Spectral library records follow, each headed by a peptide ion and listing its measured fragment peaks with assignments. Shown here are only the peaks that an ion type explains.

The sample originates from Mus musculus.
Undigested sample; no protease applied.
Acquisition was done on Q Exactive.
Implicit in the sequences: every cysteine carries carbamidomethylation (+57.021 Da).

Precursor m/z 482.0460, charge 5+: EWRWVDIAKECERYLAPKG
• (136.076,72) = immonium Y
• (159.092,105) = immonium W
• (201.123,361) = internal DI-CO
• (204.134,53) = y(2)
• (226.155,223) = internal PK
• (229.118,106) = internal DI
• (301.187,141) = y(3)
• (454.220,306) = b(3)-H2O
• (611.794,82) = y(10)++
• (640.299,608) = b(4)-H2O
• (711.370,148) = y(12)++
• (739.370,46) = b(5)-H2O
• (854.392,67) = b(6)-H2O
• (1093.528,101) = y(9)
• (1350.672,402) = y(11)
• (1421.721,765) = y(12)
• (1534.798,266) = y(13)
• (1632.813,198) = y(14)-NH3
• (1649.832,999) = y(14)
• (1748.894,70) = y(15)
Probability correct: 99%

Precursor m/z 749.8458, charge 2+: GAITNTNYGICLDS
• (106.050,172) = y(1)
• (133.043,676) = immonium C(cam)
• (136.076,572) = immonium Y
• (203.066,354) = y(2)-H2O
• (221.077,491) = y(2)
• (242.150,256) = b(3)
• (316.151,142) = y(3)-H2O
• (331.143,314) = internal GIC
• (343.198,271) = b(4)
• (389.149,999) = internal CLD
• (476.181,223) = y(4)-H2O
• (494.192,511) = y(4)
• (646.284,144) = y(6)-H2O
• (835.392,168) = b(8)
• (875.385,182) = b(9)-NH3
• (892.415,214) = b(9)
• (988.480,291) = b(10)-NH3
• (1005.500,221) = b(10)
Probability correct: 99%